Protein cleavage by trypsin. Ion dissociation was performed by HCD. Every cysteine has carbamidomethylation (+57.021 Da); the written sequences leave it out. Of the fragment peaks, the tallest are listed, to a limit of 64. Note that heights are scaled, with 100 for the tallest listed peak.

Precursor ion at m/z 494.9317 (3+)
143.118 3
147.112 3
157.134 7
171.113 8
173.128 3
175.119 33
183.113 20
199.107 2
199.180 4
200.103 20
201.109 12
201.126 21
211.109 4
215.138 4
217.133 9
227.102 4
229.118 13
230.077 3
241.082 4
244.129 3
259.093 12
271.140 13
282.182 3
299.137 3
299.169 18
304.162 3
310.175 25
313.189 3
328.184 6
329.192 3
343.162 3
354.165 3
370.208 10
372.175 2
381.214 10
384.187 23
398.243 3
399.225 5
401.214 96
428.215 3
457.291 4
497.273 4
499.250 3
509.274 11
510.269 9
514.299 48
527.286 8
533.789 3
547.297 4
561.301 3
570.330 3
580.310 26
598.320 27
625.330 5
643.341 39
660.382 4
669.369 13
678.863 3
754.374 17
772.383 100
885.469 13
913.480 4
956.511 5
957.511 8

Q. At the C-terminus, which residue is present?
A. Arginine, i.e. R.

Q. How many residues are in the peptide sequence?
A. Length: 13 residues.

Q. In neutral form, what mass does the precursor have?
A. 1481.773 Da, calculated as (m/z − 1.00728) × 3.

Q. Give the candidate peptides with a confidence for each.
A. EVVAQAIEELPER [0.99]

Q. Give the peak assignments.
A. {"772.383": "y6", "401.214": "y3", "514.299": "y4", "643.341": "y5", "175.119": "y1", "598.320": "b6", "580.310": "b6-H2O", "310.175": "b3-H2O", "384.187": "y3-NH3", "201.126": "a2", "200.103": "int(AQ)", "754.374": "y6-H2O", "229.118": "b2", "271.140": "int(AQA)", "885.469": "y7", "201.109": "y3²⁺", "259.093": "int(EE)", "509.274": "b5-H2O", "370.208": "int(VAQA)", "381.214": "b4-H2O", "527.286": "b5", "171.113": "int(VA)", "328.184": "b3", "956.511": "y8", "399.225": "b4", "625.330": "y5-H2O", "241.082": "int(EE-H2O)", "227.102": "int(PE)", "497.273": "y4-NH3", "211.109": "b2-H2O", "304.162": "y2", "398.243": "int(VVAQ)", "143.118": "int(VA-CO)", "313.189": "int(QAI)", "354.165": "int(IEE-H2O)", "372.175": "int(IEE)", "199.107": "int(PE-CO)"}

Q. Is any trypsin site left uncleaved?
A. There are none.